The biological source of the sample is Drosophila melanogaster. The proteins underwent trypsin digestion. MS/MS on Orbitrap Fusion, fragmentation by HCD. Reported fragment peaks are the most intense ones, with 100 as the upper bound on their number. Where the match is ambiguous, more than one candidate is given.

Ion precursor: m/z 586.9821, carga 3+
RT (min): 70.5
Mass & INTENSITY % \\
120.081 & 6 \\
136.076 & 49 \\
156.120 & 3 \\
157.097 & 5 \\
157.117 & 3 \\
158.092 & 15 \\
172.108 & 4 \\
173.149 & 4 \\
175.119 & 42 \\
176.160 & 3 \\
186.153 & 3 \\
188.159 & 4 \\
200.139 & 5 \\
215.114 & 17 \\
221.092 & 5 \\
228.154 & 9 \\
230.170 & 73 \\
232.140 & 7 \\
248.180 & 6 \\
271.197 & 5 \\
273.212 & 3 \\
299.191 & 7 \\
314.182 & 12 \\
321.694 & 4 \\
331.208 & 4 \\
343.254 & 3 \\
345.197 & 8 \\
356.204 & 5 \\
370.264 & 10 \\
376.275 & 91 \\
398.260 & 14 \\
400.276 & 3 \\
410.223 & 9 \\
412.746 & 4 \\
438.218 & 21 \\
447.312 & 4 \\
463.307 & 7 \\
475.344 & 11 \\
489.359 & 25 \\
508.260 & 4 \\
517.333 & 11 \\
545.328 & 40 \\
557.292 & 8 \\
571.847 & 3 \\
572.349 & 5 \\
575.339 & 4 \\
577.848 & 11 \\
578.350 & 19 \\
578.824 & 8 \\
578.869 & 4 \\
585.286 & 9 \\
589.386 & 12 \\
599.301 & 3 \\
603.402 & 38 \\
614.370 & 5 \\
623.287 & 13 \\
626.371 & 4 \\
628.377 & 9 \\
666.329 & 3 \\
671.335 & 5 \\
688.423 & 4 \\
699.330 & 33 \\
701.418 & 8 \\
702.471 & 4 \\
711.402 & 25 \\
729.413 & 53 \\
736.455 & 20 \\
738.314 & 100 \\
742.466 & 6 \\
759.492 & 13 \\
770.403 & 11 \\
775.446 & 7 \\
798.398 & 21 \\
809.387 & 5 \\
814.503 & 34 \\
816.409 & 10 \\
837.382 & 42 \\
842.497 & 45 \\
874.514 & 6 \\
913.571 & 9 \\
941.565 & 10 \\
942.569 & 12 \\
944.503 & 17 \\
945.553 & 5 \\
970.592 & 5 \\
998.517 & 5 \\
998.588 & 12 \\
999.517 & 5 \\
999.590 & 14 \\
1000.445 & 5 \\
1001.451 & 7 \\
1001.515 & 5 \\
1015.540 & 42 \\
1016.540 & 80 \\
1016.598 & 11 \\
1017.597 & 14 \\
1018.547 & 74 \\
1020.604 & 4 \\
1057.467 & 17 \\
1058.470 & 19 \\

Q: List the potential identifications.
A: (tmt)-DYDDVYGVNLK(tmt)
Confidence in the match: 99%
Could also be: none found

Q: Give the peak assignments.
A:
376.28	y1
489.36	y2
603.40	y3
702.47	y4
759.49	y5
345.20	b1
508.26	b2
623.29	b3
738.31	b4
837.38	b5
1000.45	b6
1057.47	b7
742.47	y5-17
809.39	a5
136.08	imm. Y
230.17	intact tag
1058.47	b7 isotope